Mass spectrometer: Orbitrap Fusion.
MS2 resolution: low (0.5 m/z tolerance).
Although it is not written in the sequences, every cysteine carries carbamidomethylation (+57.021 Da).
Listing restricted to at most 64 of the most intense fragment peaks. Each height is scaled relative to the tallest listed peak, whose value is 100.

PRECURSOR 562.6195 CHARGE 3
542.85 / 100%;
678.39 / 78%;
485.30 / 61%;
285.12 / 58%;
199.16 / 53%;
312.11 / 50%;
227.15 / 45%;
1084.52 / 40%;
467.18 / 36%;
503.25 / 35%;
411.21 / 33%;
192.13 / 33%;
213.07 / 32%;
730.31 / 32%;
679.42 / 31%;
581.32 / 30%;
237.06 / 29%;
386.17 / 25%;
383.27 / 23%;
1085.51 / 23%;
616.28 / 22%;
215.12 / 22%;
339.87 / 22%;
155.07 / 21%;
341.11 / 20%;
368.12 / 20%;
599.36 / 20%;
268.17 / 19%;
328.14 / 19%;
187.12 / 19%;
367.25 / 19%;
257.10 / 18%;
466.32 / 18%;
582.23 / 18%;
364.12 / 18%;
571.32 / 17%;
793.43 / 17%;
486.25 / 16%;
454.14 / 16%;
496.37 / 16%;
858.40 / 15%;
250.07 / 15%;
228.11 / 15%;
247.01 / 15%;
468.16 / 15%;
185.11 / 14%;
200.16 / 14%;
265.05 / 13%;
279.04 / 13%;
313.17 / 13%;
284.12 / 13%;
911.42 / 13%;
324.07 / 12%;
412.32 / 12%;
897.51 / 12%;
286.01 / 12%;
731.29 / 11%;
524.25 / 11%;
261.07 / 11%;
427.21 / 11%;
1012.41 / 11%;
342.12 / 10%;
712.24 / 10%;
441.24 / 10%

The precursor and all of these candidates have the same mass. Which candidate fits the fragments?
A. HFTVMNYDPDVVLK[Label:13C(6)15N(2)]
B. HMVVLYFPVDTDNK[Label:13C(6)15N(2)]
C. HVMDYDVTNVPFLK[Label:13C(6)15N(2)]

Select A (HFTVMNYDPDVVLK[Label:13C(6)15N(2)]). b and y ions with a match: 13 for A, 5 for B and 6 for C.

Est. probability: 0.99
Assigned peaks: 155.07 y1; 257.10 a2; 268.17 y2; 285.12 b2; 339.87 y6^2; 367.25 y3; 368.12 b3-H2O; 386.17 b3; 466.32 y4; 467.18 b4-H2O; 468.16 b4-H2O+i; 485.30 b4; 486.25 b4+i; 581.32 y5; 616.28 b5; 678.39 y6; 679.42 y6+i; 730.31 b6; 731.29 b6+i; 793.43 y7